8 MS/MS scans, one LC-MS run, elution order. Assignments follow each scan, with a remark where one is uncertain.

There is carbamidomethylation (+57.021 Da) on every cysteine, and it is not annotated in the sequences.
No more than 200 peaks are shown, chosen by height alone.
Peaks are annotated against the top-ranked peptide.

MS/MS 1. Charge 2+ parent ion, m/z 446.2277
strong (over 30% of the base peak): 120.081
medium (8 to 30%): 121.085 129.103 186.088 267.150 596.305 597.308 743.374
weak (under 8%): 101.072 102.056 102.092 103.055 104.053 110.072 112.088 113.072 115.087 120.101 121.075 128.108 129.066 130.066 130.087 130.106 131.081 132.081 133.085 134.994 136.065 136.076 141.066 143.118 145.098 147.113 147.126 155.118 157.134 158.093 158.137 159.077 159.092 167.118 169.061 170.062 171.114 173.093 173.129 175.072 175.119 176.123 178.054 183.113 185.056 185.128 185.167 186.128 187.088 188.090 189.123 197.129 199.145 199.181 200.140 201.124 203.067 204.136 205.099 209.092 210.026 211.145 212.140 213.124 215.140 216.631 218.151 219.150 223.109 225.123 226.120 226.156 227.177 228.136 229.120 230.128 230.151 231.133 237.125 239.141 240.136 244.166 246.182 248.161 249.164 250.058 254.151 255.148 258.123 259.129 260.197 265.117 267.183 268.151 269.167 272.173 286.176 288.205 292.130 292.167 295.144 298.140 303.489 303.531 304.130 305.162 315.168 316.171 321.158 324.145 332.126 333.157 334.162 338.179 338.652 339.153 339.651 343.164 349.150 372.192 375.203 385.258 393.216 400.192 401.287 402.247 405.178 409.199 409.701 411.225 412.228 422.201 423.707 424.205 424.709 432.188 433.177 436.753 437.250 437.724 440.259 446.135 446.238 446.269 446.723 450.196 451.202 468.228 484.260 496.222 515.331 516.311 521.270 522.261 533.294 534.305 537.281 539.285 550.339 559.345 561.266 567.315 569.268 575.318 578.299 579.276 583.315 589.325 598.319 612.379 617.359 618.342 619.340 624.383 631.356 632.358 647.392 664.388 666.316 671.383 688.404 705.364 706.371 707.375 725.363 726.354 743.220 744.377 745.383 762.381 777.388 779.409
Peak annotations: 147.113 y1 +K, 248.161 y2 +T, 411.225 y3 +Y, 539.285 y4 +Q, 596.305 y5 +G, 743.374 y6 +F, 372.192 y6(2+), 295.144 b2 +FF, 129.103 y1-H2O, 130.087 y1-NH3, 230.151 y2-H2O, 393.216 y3-H2O, 521.270 y4-H2O, 522.261 y4-NH3, 578.299 y5-H2O, 579.276 y5-NH3, 725.363 y6-H2O, 726.354 y6-NH3, 267.150 a2, 158.093 internal-GQ-CO, 186.088 internal-GQ, 205.099 internal-FG, 237.125 internal-YT-CO, 265.117 internal-YT, 292.130 internal-QY, 333.157 internal-FGQ, 349.150 internal-GQY, 450.196 internal-GQYT, 496.222 internal-FGQY, 101.072 imm Q, 120.081 imm F, 136.076 imm Y, 121.085 imm F 13C, 130.106 y1-H2O 13C, 249.164 y2 13C, 268.151 a2 13C, 334.162 internal-FGQ 13C, 412.228 y3 13C, 451.202 internal-GQYT 13C, 597.308 y5 13C, 744.377 y6 13C, 745.383 y6 13C2
Call: FFGQYTK with an M+1 precursor, almost certain
PTMs: none
Share of listed intensity explained: 63%
Neutral mass: 890.441 Da (M+1 peak)

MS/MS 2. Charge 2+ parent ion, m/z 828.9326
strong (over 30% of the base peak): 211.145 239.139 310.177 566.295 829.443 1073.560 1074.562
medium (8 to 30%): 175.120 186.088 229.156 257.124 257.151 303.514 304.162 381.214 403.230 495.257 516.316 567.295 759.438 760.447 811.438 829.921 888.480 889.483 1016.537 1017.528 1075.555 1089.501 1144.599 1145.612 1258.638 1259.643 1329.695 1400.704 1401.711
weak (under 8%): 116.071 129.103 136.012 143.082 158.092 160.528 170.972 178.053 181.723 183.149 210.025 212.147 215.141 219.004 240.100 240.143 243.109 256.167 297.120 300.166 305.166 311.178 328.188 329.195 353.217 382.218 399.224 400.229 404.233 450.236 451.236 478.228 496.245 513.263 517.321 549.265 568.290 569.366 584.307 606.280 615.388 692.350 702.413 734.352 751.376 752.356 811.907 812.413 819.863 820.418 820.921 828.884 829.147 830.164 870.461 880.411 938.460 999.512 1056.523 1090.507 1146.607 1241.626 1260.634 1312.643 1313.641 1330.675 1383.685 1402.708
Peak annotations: none
Call: no confident match
Neutral mass: 1655.851 Da

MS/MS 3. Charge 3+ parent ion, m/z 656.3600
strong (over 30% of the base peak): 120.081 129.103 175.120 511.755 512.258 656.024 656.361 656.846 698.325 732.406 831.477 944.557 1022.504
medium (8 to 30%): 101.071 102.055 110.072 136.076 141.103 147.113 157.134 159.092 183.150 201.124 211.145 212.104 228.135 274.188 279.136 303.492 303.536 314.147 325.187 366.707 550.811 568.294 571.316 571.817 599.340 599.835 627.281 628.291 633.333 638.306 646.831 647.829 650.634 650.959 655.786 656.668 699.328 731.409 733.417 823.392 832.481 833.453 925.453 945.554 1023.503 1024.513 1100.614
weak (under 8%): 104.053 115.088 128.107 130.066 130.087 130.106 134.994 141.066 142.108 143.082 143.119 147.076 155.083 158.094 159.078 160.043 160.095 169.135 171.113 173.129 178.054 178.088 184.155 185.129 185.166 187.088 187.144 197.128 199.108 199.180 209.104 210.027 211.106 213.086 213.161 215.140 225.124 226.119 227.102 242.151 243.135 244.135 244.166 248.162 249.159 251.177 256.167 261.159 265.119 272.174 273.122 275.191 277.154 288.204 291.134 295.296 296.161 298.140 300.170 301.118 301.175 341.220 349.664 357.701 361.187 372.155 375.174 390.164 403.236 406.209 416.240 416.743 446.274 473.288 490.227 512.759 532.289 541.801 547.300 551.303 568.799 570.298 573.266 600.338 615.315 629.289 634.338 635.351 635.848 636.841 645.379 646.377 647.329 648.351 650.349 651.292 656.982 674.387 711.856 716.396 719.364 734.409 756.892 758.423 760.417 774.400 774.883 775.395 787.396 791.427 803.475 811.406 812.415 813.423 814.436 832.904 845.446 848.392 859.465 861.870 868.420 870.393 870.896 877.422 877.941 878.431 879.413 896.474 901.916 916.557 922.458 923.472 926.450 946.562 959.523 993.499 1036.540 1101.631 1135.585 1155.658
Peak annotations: 175.120 y1 +R, 361.187 y3 +AD, 490.227 y4 +E, 627.281 y5 +H, 314.147 y5(2+), 698.325 y6 +A, 349.664 y6(2+), 811.406 y7 +I, 406.209 y7(2+), 925.453 y8 +N, 1022.504 y9 +P, 511.755 y9(2+), 1135.585 y10 +L, 568.294 y10(2+), 532.289 b4, 633.333 b5 +T, 732.406 b6 +V, 366.707 b6(2+), 831.477 b7 +V, 416.240 b7(2+), 944.557 b8 +L, 1155.658 b10 +PN, 896.474 b16(2+), 158.094 y1-NH3, 273.122 y2-NH3, 357.701 b6-H2O(2+), 803.475 a7, 650.349 prec-NH3(3+), 656.024 prec(3+), 157.134 internal-IA-CO, 173.129 internal-TV-CO, 183.150 internal-LP-CO, 185.129 internal-IA, 185.166 internal-VL-CO, 201.124 internal-TV, 209.104 internal-AH, 211.145 internal-LP, 212.104 internal-PN, 213.161 internal-VL, 228.135 internal-NI, 325.187 internal-LPN, 102.055 imm E, 110.072 imm H, 120.081 imm F, 184.155 internal-LP-CO 13C, 416.743 b7(2+) 13C, 512.258 y9(2+) 13C, 512.759 y9(2+) 13C2, 568.799 y10(2+) 13C, 634.338 b5 13C, 656.361 prec(3+) 13C, 699.328 y6 13C, 733.417 b6 13C, 812.415 y7 13C, 832.481 b7 13C, 926.450 y8 13C, 945.554 b8 13C, 946.562 b8 13C2, 1023.503 y9 13C, 1024.513 y9 13C2
Call: RFVETVVLPNIAHEADR with an M+1 precursor, almost certain
PTMs: none
Share of listed intensity explained: 51%
Neutral mass: 1966.058 Da (M+1 peak)

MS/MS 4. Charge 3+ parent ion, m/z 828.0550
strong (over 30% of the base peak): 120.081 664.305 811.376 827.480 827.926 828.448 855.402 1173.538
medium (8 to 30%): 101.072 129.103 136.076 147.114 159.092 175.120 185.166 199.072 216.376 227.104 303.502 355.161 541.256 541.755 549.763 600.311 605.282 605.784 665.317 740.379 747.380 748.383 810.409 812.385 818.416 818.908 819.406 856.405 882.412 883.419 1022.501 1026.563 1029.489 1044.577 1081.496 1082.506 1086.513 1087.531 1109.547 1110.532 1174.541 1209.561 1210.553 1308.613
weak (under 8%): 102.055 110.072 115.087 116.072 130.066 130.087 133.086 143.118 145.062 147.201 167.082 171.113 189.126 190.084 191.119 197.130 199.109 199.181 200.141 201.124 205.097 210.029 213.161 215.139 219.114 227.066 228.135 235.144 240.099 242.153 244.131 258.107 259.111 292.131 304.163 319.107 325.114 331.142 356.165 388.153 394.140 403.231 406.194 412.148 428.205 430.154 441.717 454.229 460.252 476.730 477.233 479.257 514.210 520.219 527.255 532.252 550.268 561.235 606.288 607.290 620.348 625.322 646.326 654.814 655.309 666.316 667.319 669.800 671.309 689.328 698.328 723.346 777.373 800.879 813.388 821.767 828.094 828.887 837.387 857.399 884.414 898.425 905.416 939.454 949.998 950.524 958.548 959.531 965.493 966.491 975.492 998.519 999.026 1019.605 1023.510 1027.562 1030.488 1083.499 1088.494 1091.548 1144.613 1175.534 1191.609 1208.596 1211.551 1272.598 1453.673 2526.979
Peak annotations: 175.120 y1 +R, 304.163 y2 +E, 403.231 y3 +V, 460.252 y4 +G, 664.305 y6 +GM(ox), 811.376 y7 +F, 406.194 y7(2+), 882.412 y8 +A, 441.717 y8(2+), 1029.489 y9 +F, 1086.513 y10 +G, 1173.538 y11 +S, 1272.598 y12 +V, 213.161 b2 +VL, 479.257 b4 +EH, 740.379 b7 +GGF, 855.402 b8 +D, 428.205 b8(2+), 476.730 b9(2+) +P, 1081.496 b10 +E, 541.256 b10(2+), 1209.561 b11 +Q, 605.282 b11(2+), 1308.613 b12 +V, 654.814 b12(2+), 698.328 b13(2+) +S, 600.311 y6-CH4SO, 747.380 y7-CH4SO, 818.416 y8-CH4SO, 965.493 y9-CH4SO, 1109.547 y11-CH4SO, 837.387 b8-H2O, 532.252 b10-H2O(2+), 689.328 b13-H2O(2+), 185.166 a2, 145.062 internal-SG, 191.119 internal-FA-CO, 199.109 internal-PE-CO, 200.141 internal-QV-CO, 205.097 internal-GF, 219.114 internal-FA, 227.104 internal-PE, 228.135 internal-QV, 240.099 internal-EQ-H2O, 244.131 internal-VSG, 258.107 internal-EQ, 292.131 internal-SGF, 355.161 internal-PEQ, 454.229 internal-PEQV, 101.072 imm Q, 102.055 imm E, 110.072 imm H, 120.081 imm F, 356.165 internal-PEQ 13C, 477.233 b9(2+) 13C, 541.755 b10(2+) 13C, 605.784 b11(2+) 13C, 606.288 b11(2+) 13C2, 748.383 y7-CH4SO 13C, 812.385 y7 13C, 813.388 y7 13C2, 856.405 b8 13C, 883.419 y8 13C, 966.491 y9-CH4SO 13C, 1030.488 y9 13C, 1082.506 b10 13C, 1174.541 y11 13C, 1175.534 y11 13C2
Call: VLEHGGFDPEQVSGFAFGM(ox)GVER with an M+1 precursor, almost certain
PTMs: oxidation on M19
Share of listed intensity explained: 52%
Neutral mass: 2481.143 Da (M+1 peak)

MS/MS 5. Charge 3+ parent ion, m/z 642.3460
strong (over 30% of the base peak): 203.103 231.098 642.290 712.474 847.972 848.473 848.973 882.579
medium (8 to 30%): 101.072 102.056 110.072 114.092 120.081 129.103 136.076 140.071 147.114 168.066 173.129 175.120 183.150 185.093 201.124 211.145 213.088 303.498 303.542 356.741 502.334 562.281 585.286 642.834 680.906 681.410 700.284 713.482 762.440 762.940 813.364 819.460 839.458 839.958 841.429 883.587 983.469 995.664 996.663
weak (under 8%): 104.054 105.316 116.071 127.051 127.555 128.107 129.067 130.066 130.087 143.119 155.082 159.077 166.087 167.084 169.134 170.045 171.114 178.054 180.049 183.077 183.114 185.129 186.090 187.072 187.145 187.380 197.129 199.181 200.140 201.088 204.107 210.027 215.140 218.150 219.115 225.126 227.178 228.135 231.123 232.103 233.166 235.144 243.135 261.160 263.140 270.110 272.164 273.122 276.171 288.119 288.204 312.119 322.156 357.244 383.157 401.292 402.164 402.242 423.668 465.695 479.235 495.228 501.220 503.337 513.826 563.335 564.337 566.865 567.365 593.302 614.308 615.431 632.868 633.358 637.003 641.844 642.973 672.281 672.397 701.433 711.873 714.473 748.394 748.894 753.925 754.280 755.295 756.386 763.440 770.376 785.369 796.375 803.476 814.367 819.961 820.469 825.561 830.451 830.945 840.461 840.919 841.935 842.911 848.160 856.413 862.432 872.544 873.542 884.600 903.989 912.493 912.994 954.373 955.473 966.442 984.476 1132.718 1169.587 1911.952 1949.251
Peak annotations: none
Call: unknown
Neutral mass: 1924.016 Da

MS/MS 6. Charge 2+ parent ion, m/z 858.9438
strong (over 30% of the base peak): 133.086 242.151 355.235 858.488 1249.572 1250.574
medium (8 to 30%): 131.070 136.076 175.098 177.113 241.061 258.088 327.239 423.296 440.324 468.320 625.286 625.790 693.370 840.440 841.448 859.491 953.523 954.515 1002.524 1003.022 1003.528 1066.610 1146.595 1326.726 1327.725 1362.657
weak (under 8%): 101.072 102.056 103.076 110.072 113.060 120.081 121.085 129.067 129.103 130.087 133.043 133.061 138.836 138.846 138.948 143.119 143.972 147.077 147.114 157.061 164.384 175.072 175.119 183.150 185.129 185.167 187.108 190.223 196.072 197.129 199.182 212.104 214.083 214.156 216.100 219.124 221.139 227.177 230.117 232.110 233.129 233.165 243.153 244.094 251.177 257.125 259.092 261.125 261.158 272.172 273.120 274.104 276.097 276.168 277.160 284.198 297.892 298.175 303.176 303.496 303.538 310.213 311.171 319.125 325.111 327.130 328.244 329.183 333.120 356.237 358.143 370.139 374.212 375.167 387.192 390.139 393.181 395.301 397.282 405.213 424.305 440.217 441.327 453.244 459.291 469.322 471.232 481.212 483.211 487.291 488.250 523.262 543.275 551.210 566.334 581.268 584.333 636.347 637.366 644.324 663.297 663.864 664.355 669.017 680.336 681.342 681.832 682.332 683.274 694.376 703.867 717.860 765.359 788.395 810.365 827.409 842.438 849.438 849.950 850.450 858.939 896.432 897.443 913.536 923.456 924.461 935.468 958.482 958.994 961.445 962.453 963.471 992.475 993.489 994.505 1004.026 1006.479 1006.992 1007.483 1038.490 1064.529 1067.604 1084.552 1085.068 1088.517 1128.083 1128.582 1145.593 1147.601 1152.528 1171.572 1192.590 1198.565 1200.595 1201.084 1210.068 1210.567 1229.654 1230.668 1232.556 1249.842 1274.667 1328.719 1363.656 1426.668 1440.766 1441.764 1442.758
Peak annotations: none
Call: no reliable match
Neutral mass: 1715.873 Da

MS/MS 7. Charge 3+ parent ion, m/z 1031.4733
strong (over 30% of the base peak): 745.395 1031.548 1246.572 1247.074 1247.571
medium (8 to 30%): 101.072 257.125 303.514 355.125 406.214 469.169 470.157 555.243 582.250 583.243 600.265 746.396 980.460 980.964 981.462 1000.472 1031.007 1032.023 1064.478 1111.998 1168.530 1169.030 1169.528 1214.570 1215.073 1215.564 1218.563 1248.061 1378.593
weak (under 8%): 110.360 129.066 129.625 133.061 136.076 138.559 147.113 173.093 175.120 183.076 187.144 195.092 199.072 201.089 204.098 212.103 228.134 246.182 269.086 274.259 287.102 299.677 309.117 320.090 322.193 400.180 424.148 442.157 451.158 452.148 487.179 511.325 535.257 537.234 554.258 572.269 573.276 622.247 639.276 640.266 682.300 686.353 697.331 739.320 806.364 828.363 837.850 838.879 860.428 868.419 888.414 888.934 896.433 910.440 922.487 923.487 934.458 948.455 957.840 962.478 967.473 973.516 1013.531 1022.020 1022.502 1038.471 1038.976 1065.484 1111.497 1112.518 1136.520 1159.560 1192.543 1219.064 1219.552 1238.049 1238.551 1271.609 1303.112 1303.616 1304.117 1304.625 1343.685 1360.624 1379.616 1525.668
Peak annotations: 147.113 y1 +K, 246.182 y2 +V, 406.214 y3 +C, 535.257 y4 +E, 745.395 y6 +PI, 860.428 y7 +D, 1064.478 y9 +GM(ox), 1192.543 y10 +Q, 1378.593 y11 +W, 1525.668 y12 +F, 888.414 y14(2+) +HL, 980.460 y16(2+) +PS, 1111.497 y18(2+) +FD, 1168.530 y19(2+) +N, 1246.572 y21(2+) +GV, 1303.112 y22(2+) +I, 201.089 b2 +EA, 487.179 b5 +GDN, 600.265 b6 +I, 1360.624 y11-H2O, 948.455 y16-CH4SO(2+), 1214.570 y21-CH4SO(2+), 1238.049 y21-NH3(2+), 183.076 b2-H2O, 355.125 b4-H2O, 469.169 b5-H2O, 470.157 b5-NH3, 582.250 b6-H2O, 583.243 b6-NH3, 639.276 b7-H2O, 640.266 b7-NH3, 739.320 b8-NH3, 173.093 a2, 572.269 a6, 129.066 internal-AG, 228.134 internal-NI, 287.102 internal-GDN, 320.090 internal-GM(ox)D, 400.180 internal-GDNI, 101.072 imm Q, 573.276 a6 13C, 746.396 y6 13C, 980.964 y16(2+) 13C, 981.462 y16(2+) 13C2, 1065.484 y9 13C, 1111.998 y18(2+) 13C, 1169.030 y19(2+) 13C, 1169.528 y19(2+) 13C2, 1215.073 y21-CH4SO(2+) 13C, 1238.551 y21-NH3(2+) 13C, 1247.074 y21(2+) 13C, 1247.571 y21(2+) 13C2, 1248.061 y21(2+) 13C3, 1303.616 y22(2+) 13C, 1304.117 y22(2+) 13C2, 1304.625 y22(2+) 13C3
Call: EAGDNIGVNFDPSHLFWQGM(ox)DPIECVK with an M+1 precursor, almost certain
PTMs: oxidation on M20
Share of listed intensity explained: 58%
Neutral mass: 3091.398 Da (M+1 peak)

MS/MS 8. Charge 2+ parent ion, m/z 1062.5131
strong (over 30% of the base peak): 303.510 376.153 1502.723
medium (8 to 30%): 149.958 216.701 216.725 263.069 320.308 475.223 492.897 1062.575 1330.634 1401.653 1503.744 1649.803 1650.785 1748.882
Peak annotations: 1330.634 y11, 1401.653 y12 +A, 1502.723 y13 +T, 1649.803 y14 +F, 1748.882 y15 +V, 263.069 b2 +M(ox)D, 376.153 b3 +L, 475.223 b4 +V
Call: M(ox)DLVFTASW(diox)LNFFGNVSK, less likely
Neutral mass: 2123.012 Da

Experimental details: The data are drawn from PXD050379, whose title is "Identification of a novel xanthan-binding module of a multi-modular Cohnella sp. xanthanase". The sample material stems from Cohnella sp. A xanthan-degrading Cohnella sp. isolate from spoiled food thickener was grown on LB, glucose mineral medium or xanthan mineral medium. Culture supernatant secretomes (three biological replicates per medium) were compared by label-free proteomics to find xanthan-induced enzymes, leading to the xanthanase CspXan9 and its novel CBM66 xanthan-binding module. Sample conditions: strain: 56 VKM B-36720; genome: JAZDQE000000000; material: culture supernatant (secretome); extract: in-gel tryptic digest. Cleaved with trypsin. The instrument in this experiment was Q Exactive HF; ions were fragmented by HCD.